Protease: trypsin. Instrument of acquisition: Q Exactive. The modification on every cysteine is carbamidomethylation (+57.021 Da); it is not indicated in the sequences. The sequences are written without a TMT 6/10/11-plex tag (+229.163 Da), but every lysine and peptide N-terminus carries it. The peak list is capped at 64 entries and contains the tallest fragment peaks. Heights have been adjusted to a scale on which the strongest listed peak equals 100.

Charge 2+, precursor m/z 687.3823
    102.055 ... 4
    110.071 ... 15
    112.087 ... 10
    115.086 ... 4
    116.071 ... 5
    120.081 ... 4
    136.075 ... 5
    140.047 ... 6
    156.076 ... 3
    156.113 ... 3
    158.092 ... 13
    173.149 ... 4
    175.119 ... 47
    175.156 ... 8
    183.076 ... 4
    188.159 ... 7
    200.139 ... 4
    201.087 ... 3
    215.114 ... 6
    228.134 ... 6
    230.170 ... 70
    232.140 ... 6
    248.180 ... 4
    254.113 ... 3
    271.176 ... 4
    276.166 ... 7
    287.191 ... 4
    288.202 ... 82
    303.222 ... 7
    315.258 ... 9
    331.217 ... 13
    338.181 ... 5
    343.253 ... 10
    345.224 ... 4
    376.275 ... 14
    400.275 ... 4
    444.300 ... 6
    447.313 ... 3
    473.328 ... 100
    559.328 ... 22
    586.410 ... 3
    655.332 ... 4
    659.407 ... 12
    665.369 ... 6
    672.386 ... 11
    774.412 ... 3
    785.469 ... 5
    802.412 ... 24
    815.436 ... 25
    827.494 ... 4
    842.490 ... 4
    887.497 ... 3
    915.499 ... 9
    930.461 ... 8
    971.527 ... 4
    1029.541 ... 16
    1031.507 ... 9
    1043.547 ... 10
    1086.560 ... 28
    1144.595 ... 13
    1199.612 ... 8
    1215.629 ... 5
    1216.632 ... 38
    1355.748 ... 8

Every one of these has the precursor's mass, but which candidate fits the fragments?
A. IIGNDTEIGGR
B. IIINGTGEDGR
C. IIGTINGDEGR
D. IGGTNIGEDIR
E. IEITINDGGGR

D, IGGTNIGEDIR. Number of matched b and y ions: 4 for A, 4 for B, 4 for C, 10 for D and 4 for E.

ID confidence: almost certain, 99%
Assigned peaks: y1 at 175.12 | y2 at 288.20 | y10 at 1031.51 | b1 at 343.25 | b2 at 400.28 | b5 at 672.39 | b6 at 785.47 | b7 at 842.49 | b8 at 971.53 | b9 at 1086.56 | y1-NH3 at 158.09 | y2-NH3 at 271.18 | a1 at 315.26 | imm(E) at 102.06 | imm(R-NH3) at 112.09 | intact tag at 230.17